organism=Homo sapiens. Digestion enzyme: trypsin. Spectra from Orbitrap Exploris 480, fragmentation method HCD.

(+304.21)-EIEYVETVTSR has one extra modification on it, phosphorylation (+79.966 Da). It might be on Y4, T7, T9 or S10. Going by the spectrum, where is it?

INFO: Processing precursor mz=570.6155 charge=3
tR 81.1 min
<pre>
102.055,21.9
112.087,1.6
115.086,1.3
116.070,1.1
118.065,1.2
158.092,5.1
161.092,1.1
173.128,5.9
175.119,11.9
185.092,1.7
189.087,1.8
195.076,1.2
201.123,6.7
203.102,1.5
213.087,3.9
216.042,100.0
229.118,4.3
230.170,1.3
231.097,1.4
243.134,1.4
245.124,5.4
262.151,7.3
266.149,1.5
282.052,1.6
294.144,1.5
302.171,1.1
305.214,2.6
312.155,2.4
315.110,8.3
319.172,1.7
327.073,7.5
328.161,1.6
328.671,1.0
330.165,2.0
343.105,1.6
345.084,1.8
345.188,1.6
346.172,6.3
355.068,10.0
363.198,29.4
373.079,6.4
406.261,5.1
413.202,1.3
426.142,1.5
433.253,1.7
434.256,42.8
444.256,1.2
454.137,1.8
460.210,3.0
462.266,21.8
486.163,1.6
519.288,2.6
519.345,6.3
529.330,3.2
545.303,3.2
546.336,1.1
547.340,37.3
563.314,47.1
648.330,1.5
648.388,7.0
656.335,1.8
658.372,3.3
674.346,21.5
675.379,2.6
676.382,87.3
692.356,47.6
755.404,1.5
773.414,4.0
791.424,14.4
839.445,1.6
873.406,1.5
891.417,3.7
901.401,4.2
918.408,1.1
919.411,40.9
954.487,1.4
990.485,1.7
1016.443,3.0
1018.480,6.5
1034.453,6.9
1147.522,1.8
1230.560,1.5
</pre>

site: Y4 | peptide: (+304.21)-EIEY(+79.97)VETVTSR. For y5 at 563.314, y6 at 692.356 and b4 at 919.411, Y4 gives a match and placement on T7 gives none. Putting the modification on Y4 matches y5 at 563.314, y6 at 692.356 and b4 at 919.411; putting it on T9 does not. Putting the modification on Y4 matches y5 at 563.314, y6 at 692.356 and b4 at 919.411; putting it on S10 does not.

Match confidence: 99%
Fragment assignments:
| m/z | ion |
|---|---|
| 102.055 | E immonium |
| 112.087 | R-NH3 immonium |
| 158.092 | y1-NH3 |
| 161.092 | int. TS-CO |
| 173.128 | int. TV-CO |
| 175.119 | y1 |
| 189.087 | int. TS |
| 201.123 | int. TV |
| 203.102 | int. ET-CO |
| 213.087 | int. ET-H2O |
| 216.042 | Y(ph) immonium |
| 229.118 | int. VE |
| 231.097 | int. ET |
| 243.134 | int. IE |
| 245.124 | y2-NH3 |
| 262.151 | y2 |
| 302.171 | int. TVT |
| 305.214 | tag ion |
| 312.155 | int. VET-H2O |
| 315.110 | int. Y(+79.97)V-CO |
| 330.165 | int. VET |
| 343.105 | int. Y(+79.97)V |
| 345.084 | int. EY(+79.97)-CO |
| 345.188 | y3-H2O |
| 346.172 | y3-NH3 |
| 355.068 | int. EY(+79.97)-H2O |
| 363.198 | y3 |
| 373.079 | int. EY(+79.97) |
| 406.261 | a1 |
| 434.256 | b1 |
| 444.256 | y4-H2O |
| 462.266 | y4 |
| 486.163 | int. IEY(+79.97) |
| 519.345 | a2 |
| 529.330 | b2-H2O |
| 545.303 | y5-H2O |
| 547.340 | b2 |
| 563.314 | y5 |
| 648.388 | a3 |
| 658.372 | b3-H2O |
| 674.346 | y6-H2O |
| 676.382 | b3 |
| 692.356 | y6 |
| 773.414 | y7-H2O |
| 791.424 | y7 |
| 891.417 | a4 |
| 901.401 | b4-H2O |
| 919.411 | b4 |
| 990.485 | a5 |
| 1016.443 | y8-H2O |
| 1018.480 | b5 |
| 1034.453 | y8 |
| 1147.522 | b6 |
| 1230.560 | b7-H2O |